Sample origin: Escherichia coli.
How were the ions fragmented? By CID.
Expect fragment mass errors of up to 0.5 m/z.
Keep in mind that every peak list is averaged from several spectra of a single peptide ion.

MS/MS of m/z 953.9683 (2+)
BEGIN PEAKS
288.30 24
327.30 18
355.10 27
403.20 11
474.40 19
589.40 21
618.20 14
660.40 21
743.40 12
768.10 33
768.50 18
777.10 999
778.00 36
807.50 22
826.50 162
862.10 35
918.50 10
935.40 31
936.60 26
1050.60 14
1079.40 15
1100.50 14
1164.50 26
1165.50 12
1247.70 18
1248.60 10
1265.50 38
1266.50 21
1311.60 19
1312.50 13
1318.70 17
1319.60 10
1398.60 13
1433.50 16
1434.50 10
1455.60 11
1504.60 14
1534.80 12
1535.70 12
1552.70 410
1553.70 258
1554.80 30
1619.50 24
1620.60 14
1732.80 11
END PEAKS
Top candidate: AIAVPGSFNDQFADADIR
Confidence: confident, 99%
Source protein: Beta-glucuronidase (uidA, P05804)
Residues: 44-61
Protein's organism: Escherichia coli
Residues the ladder does not order: A1-I2, P5-F8, N9-D10, D14-D16, I17-R18
Peak annotations: 288.30 -> y2, 589.40 -> y5, 660.40 -> y6, 807.50 -> y7, 935.40 -> y8, 1164.50 -> y10, 1552.70 -> y14, 777.10 -> y14²⁺, 826.50 -> y15²⁺, 862.10 -> y16²⁺, 355.10 -> b4, 1247.70 -> b12, 1318.70 -> b13, 768.10 -> y14-H2O²⁺, 1165.50 -> y10 iso1, 1248.60 -> b12 iso1, 1319.60 -> b13 iso1, 1553.70 -> y14 iso1